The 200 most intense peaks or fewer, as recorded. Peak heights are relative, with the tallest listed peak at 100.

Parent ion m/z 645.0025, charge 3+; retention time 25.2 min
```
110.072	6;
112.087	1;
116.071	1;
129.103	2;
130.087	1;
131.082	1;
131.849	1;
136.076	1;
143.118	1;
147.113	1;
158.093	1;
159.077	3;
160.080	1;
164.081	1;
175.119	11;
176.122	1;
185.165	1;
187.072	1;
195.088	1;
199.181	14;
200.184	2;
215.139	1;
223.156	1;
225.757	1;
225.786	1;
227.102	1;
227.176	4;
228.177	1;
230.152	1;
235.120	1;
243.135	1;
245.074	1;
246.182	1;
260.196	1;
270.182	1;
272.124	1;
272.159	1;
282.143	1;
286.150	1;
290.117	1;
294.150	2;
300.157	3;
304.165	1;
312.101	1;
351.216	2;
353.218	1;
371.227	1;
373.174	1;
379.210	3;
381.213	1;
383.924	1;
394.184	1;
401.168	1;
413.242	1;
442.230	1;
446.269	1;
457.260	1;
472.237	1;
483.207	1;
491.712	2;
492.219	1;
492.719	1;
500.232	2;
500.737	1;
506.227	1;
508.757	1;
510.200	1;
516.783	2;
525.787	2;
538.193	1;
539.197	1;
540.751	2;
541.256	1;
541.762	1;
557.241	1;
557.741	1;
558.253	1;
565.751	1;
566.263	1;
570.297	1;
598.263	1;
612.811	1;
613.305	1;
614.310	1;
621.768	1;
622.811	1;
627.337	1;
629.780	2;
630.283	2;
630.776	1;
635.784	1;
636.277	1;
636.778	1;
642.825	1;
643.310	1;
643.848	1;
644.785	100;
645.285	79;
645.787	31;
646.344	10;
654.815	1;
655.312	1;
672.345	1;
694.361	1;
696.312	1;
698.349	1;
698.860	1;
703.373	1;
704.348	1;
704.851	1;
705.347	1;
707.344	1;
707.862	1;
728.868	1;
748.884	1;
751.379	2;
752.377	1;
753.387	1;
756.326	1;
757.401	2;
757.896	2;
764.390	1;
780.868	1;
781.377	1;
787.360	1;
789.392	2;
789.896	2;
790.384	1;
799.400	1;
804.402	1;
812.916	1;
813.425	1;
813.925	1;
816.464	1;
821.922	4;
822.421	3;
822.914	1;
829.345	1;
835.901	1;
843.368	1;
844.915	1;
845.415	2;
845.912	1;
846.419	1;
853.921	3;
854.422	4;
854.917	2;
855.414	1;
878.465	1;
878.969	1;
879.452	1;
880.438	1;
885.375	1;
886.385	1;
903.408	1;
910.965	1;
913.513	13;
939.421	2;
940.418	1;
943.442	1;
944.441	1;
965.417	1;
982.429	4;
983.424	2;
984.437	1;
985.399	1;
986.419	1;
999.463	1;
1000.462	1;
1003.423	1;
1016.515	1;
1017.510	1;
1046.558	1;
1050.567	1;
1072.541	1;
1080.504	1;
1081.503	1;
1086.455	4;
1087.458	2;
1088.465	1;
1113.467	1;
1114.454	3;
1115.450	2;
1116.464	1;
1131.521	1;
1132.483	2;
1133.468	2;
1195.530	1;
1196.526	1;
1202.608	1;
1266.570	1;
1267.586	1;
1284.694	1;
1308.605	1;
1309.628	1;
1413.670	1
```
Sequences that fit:
  LIEGLVLDHGSRHPDM[+15.9949]K	secure, 99%
Molecular formula: C83H137N25O26S; Precursor error: -1.6 ppm; Bond coverage: 12 of 16; Precursor neutral mass: 1931.986 Da
Peak assignments: a2+ at 199.181; imm. H at 110.072; y15-CH4SO++ at 821.922; b2+ at 227.176; y15++ iso1 at 854.422; y7-CH4SO+ at 822.421; y15++ at 853.921; int IEG at 300.157; y14++ iso1 at 789.896; y15-NH3++ at 845.415; y2+ at 294.150; y1-H2O+ at 129.103; y9++ at 540.751; y14++ at 789.392; a2+ iso1 at 200.184; y15++ iso2 at 854.917; y14-CH4SO++ at 757.401; y14-CH4SO++ iso1 at 757.896; y4+ at 506.227; y11++ at 654.815; y9-CH4SO++ at 508.757; y9+ at 1080.504; y8-CH4SO+ at 879.452; y4-CH4SO+ at 442.230; y9++ iso1 at 541.256; y1+ at 147.113; y8+ at 943.442; y12++ at 704.348; y15-H2O++ at 844.915; imm. R-NH3 at 112.087; y10+ at 1195.530; y12-CH4SO++ at 672.345; y11++ iso1 at 655.312; y2-CH4SO+ at 230.152; y10+ iso1 at 1196.526; y1-NH3+ at 130.087; y8+ iso1 at 944.441; b4+ at 413.242; y14-NH3++ at 780.868; y9+ iso1 at 1081.503; y11-CH4SO++ at 622.811; y15++ iso3 at 855.414; int IEG-H2O at 282.143; y15-NH3++ iso1 at 845.912; y11+ at 1308.605; y15-NH3++ iso2 at 846.419; y9++ iso2 at 541.762; y12++ iso2 at 705.347; b2+ iso1 at 228.177; y12++ iso1 at 704.851; int GLV at 270.182; y10++ at 598.263; y6+ at 799.400

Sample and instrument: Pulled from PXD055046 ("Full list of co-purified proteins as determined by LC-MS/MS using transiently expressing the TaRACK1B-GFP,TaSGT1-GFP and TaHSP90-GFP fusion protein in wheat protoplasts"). The sample was taken from Triticum aestivum. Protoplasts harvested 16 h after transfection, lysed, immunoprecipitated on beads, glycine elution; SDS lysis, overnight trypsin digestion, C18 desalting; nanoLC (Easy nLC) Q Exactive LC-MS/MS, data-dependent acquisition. Sample details: material: protoplasts; genotype: transient expression of TaSGT1-GFP; treatment: bait TaSGT1-GFP; time: 16 h after transfection; extract: immunoprecipitation eluate. Protease for the digest: trypsin. Tandem mass spectra were obtained by HCD.